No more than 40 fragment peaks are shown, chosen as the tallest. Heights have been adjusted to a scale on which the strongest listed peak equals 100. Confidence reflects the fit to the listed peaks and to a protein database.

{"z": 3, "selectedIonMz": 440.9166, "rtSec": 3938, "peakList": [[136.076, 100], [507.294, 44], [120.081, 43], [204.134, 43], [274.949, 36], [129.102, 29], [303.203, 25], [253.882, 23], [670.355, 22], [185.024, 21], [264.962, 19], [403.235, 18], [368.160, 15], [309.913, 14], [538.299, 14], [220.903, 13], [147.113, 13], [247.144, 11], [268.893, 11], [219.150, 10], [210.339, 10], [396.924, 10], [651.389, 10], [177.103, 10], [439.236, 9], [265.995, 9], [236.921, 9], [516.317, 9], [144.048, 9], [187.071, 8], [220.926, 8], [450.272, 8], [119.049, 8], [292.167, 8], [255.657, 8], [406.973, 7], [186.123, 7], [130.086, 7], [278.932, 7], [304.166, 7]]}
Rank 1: YKFVLYGFVGK (confident, 99%)
Modified residues: none; Formula: C68H97N13O14; Monoisotopic mass: 1319.7278 Da; Error: +0.1 ppm; Explained intensity: 61%; Protein: Tenascin-X (TNXB, P22105); Residues: 1126-1136; Protein's organism: Homo sapiens; Precursor neutral mass: 1319.728 Da
Assigned peaks: imm Y 136.08; y5 507.29; imm F 120.08; y2 204.13; y1-H2O 129.10; y3 303.20; y6 670.36; int(YGF) 368.16; b4 538.30; y1 147.11; int(FV) 247.14; int(FV-CO) 219.15; b5 651.39; b3 439.24; y4 450.27; b2 292.17; y2-H2O 186.12; y1-NH3 130.09; int(GFV) 304.17

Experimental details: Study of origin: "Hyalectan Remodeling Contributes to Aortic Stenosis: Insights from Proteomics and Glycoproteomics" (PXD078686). Species: Homo sapiens. The proteins were cleaved with trypsin. Spectra were acquired by HCD fragmentation; the instrument was Q Exactive HF.